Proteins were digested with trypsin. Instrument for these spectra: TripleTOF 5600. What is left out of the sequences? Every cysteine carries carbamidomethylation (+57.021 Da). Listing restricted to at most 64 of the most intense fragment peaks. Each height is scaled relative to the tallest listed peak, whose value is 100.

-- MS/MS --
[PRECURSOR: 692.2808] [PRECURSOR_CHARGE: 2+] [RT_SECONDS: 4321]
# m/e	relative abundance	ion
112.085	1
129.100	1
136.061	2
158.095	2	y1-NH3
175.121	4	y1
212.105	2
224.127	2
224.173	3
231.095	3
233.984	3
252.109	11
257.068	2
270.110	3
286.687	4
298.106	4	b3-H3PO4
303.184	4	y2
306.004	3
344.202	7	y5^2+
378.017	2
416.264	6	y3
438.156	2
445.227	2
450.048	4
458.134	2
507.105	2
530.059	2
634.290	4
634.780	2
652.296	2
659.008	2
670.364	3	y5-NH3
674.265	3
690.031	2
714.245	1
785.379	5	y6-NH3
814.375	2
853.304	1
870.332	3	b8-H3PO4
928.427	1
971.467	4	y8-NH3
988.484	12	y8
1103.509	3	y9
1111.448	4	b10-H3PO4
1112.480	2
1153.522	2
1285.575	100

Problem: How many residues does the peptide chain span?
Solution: Number of residues: 11.

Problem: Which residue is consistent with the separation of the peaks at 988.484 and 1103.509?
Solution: They sit 115.025 apart, and that matches aspartate (D) (residue mass 115.027).

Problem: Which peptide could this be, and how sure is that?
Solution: [Acetyl]-AS[Phospho]DGEDDRIQR
Confidence: almost certain
Runners-up: none

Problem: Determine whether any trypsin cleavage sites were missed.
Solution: Number missed: 1, directly after R8.

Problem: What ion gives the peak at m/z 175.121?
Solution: Assignment for m/z 175.121: y1, i.e. the last residue (R), charge 1+.

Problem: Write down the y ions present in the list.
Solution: y1, y2, y3, y5, y8 and y9.